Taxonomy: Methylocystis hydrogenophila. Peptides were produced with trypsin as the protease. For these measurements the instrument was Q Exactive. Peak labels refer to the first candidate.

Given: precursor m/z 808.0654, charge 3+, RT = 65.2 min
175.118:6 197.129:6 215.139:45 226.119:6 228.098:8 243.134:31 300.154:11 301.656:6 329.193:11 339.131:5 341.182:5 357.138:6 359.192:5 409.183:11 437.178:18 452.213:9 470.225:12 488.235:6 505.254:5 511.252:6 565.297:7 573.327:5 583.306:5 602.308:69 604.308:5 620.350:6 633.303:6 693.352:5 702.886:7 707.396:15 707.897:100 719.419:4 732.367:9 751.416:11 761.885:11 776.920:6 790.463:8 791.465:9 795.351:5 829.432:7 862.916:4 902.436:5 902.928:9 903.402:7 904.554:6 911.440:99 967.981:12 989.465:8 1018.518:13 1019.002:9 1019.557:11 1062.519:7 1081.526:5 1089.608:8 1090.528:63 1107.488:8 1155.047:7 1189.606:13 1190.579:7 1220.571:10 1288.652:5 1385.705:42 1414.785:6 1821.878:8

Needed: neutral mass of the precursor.
The neutral mass is 2421.174 Da, from (m/z − 1.00728) × 3.

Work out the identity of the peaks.
175.118: y1+
505.254: y5+
602.308: y6+
301.656: y6++
829.432: y8+
989.465: y9+
1090.528: y10+
1288.652: y12+
1385.705: y13+
693.352: y13++
761.885: y14++
862.916: y16++
1821.878: y17+
911.440: y17++
967.981: y18++
1018.518: y19++
1155.047: y22++
243.134: b2+
300.154: b3+
488.235: b5+
902.928: y17-NH3++
1081.526: y21-H2O++
470.225: b5-H2O+
583.306: b6-H2O+
902.436: b17-NH3++
215.139: a2+
197.129: int PV
359.192: int GSTI
437.178: int PSDH
633.303: int PSDHPV

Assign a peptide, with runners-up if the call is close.
LEGSTIPSDHPVVTC(cam)NIPGMAAR - high, 99%